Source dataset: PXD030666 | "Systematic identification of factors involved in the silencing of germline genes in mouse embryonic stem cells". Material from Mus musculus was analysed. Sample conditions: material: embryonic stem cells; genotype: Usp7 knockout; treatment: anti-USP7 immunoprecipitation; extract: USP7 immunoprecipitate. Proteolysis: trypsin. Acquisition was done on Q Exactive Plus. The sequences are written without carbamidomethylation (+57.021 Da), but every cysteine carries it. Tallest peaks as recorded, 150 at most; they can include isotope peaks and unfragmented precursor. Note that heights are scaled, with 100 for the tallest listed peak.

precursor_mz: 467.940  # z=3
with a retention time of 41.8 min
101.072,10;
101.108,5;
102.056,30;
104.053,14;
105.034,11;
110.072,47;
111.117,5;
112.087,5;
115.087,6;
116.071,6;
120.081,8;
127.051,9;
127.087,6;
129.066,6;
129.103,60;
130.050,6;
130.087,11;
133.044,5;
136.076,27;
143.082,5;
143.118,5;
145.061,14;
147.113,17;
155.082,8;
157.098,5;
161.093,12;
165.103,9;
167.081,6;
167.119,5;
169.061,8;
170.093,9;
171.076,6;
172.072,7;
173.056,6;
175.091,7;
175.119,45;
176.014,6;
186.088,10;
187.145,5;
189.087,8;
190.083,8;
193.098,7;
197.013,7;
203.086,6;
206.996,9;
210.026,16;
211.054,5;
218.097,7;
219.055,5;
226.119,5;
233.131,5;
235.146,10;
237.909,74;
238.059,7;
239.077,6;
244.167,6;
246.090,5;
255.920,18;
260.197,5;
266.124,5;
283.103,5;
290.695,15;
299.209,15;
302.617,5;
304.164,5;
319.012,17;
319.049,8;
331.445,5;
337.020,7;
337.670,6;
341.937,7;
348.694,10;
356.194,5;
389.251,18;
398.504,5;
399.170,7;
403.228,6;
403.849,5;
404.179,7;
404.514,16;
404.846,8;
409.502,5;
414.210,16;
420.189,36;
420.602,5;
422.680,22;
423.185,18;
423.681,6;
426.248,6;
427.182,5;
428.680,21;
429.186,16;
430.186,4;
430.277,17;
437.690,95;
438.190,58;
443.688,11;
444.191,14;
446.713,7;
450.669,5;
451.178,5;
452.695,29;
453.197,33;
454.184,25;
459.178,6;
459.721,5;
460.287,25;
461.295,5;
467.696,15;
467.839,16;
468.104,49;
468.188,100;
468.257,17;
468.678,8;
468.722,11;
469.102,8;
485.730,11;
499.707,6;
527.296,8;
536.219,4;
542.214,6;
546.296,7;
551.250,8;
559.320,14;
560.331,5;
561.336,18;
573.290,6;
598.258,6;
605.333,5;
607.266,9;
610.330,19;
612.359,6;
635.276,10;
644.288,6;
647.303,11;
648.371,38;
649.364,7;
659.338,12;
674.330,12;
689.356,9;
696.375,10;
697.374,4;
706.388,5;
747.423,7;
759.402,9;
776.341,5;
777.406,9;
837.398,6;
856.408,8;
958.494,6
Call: KKTPGLESTATIR (confidence 99%)
PTMs: none
Explained intensity: 14%
Cleavages seen: 7 of 12
Measured neutral mass: 1400.798 Da
Annotation: {"175.119": "y(1)", "389.251": "y(3)", "460.287": "y(4)", "561.336": "y(5)", "648.371": "y(6)", "777.406": "y(7)", "129.103": "b(2) 2+", "759.402": "y(7)-H2O", "101.108": "a(1)", "102.056": "imm. E", "112.087": "imm. R-NH3", "461.295": "y(4) iso1"}